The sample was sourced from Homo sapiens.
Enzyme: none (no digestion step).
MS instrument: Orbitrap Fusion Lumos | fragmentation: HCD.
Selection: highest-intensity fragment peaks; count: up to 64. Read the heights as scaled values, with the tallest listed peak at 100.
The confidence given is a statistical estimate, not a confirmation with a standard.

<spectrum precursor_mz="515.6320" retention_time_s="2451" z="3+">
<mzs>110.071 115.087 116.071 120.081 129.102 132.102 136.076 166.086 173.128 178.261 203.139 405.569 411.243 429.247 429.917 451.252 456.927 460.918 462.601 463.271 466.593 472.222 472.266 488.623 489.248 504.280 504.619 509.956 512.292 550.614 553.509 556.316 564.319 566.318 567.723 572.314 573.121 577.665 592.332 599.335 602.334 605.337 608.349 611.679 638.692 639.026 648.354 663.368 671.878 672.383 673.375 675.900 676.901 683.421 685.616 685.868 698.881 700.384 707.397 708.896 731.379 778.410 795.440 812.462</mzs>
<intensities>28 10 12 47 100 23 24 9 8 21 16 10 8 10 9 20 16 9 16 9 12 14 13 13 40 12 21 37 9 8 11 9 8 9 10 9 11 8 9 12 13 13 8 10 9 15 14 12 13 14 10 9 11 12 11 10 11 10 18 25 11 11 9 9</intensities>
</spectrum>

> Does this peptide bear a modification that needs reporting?
Yes, it has oxidation on M4.

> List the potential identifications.
KAAM[Oxidation]ALEKKLNQAL
Confidence: very high, 99%

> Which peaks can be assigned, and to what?
| m/z | ion |
|---|---|
| 489.248 | b5 |
| 509.956 | precursor-NH3³⁺ |
| 708.896 | y13²⁺ |
| 132.102 | y1 |
| 707.397 | b13²⁺ |
| 203.139 | y2 |
| 472.222 | b5-NH3 |
| 672.383 | b12²⁺+i |
| 602.334 | b6 |
| 671.878 | b12²⁺ |
| 599.335 | b11-NH3²⁺ |
| 663.368 | b12-NH3²⁺ |
| 676.901 | y13-CH4SO²⁺ |
| 731.379 | b7 |
| 698.881 | b13-NH3²⁺ |
| 673.375 | y12²⁺ |
| 700.384 | y13-NH3²⁺ |